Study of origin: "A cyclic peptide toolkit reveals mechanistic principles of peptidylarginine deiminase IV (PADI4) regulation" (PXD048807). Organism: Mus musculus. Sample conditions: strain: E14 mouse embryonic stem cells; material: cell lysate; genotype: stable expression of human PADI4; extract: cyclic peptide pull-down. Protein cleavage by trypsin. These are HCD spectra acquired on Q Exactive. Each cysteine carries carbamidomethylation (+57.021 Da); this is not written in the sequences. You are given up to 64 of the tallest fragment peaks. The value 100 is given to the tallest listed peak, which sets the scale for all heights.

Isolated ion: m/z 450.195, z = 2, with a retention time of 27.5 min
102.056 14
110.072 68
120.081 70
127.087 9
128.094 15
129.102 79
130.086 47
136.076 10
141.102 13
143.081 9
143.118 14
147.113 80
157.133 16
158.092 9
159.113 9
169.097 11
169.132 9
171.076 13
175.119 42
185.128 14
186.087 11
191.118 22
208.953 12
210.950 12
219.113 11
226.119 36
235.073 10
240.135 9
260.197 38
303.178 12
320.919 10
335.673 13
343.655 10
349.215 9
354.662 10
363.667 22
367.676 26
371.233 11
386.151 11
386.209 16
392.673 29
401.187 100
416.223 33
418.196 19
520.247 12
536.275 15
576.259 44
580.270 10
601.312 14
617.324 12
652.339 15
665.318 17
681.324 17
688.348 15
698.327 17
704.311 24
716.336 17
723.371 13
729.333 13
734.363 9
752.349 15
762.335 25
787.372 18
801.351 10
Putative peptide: M[Oxidation]SEM[Oxidation]ELK
Assignment confidence: very high
Elemental formula: C35H62N8O15S2 | Backbone bonds with an ion: 5 of 6 | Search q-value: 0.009 | Source protein: Protein PRRC2C (Prrc2c, Q3TLH4) | Organism: Mus musculus | Neutral mass: 898.375 Da
Peak labels: y1+ +K (147.113) | y2+ +L (260.197) | y4+ +M[Oxidation]E (536.275) | y5+ +E (665.318) | y6+ +S (752.349) | b2+ +M[Oxidation]S (235.073) | y1-H2O+ (129.102) | y1-NH3+ (130.086) | y3-H2O+ (371.233) | y6-CH4SO+ (688.348) | y6-H2O++ (367.676) | b2-CH4SO+ (171.076) | precursor-CH4SO++ (418.196) | immonium E (102.056)